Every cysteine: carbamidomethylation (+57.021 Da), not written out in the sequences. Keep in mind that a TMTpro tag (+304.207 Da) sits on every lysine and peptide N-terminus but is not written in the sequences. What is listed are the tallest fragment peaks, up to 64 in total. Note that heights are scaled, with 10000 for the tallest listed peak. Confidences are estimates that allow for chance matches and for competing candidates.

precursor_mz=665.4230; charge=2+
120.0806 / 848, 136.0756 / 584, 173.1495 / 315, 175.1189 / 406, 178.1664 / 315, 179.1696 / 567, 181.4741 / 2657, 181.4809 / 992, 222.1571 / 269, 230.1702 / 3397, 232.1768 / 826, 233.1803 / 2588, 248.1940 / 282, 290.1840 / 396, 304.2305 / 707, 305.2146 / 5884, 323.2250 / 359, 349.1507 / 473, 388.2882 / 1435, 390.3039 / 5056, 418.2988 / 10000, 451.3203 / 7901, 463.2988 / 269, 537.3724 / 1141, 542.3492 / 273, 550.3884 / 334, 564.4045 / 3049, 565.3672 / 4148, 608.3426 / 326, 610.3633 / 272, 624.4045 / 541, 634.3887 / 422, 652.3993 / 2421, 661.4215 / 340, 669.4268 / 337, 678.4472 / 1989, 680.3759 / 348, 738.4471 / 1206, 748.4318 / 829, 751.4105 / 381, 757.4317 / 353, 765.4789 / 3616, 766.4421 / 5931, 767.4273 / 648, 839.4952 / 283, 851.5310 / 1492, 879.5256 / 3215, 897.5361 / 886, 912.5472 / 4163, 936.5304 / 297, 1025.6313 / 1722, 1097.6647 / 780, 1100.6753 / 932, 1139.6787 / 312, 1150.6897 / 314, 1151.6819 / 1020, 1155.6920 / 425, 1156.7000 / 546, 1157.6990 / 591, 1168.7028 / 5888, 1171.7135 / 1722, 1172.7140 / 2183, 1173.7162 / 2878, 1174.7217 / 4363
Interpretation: IAYLGGK, 55%; anything else, 45%
Observed mass: 1328.831 Da
Annotation:
b1: 418.2988
y1: 451.3203
whole tag: 305.2146
a1: 390.3039
y6: 912.5472
y3: 565.3672
b4: 765.4789
b6: 879.5256
b3: 652.3993
y4: 678.4472
a6: 851.5310
imm. Y: 136.0756
a3: 624.4045
b3-H2O: 634.3887
y4-NH3: 661.4215

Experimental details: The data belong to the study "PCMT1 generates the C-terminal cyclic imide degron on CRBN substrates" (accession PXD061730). The study covers Homo sapiens and Mus musculus. Recorded for this sample: run type: fraction series; material: hippocampus; tmt channels: wild type and Crbn knockout mice (4 each); fraction: 14. Digestion of the proteins employed trypsin. The instrument in this experiment was Orbitrap Eclipse; ions were fragmented by HCD.